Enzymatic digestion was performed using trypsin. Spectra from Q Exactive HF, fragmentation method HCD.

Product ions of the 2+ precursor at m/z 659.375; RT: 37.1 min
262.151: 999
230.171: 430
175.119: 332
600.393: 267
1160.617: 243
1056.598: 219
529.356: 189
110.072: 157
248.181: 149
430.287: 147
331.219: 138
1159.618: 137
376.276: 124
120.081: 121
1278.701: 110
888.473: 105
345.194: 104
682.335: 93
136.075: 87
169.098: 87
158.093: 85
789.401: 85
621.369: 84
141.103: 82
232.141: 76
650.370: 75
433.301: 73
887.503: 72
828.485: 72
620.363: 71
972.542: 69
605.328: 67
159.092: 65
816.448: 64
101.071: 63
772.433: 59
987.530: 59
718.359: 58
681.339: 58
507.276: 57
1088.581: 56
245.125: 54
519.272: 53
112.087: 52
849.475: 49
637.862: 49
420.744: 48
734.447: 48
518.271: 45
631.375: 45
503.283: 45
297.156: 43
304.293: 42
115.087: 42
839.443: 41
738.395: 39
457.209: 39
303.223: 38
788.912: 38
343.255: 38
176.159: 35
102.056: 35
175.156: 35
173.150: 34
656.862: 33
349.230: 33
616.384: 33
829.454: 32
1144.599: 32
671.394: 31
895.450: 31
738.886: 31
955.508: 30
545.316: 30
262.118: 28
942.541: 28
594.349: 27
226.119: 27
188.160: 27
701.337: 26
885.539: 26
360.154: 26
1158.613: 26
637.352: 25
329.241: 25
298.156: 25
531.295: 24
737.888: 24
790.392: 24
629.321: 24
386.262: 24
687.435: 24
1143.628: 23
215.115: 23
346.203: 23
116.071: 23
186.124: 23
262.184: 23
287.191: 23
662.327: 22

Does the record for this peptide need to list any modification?
Yes, it carries a TMT 6/10/11-plex tag on the N-terminus.

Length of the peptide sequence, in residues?
It has 10 residues.

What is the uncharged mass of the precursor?
Neutral mass = 2 × (m/z − 1.00728) = 1316.735 Da.

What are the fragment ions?
175.12: y(1), 262.15: y(2), 718.36: y(6), 987.53: y(9), 331.22: b(1), 430.29: b(2), 529.36: b(3), 600.39: b(4), 828.49: b(6), 1056.60: b(8), 1143.63: b(9), 158.09: y(1)-NH3, 245.13: y(2)-NH3, 360.15: y(3)-NH3, 701.34: y(6)-NH3, 303.22: a(1), 650.37: parent-H2O²⁺, 457.21: int. PMLD, 112.09: Imm-R-NH3, 230.17: intact tag

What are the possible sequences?
[+229.1629]-TVVAPMLDSR
ID confidence: high, 99%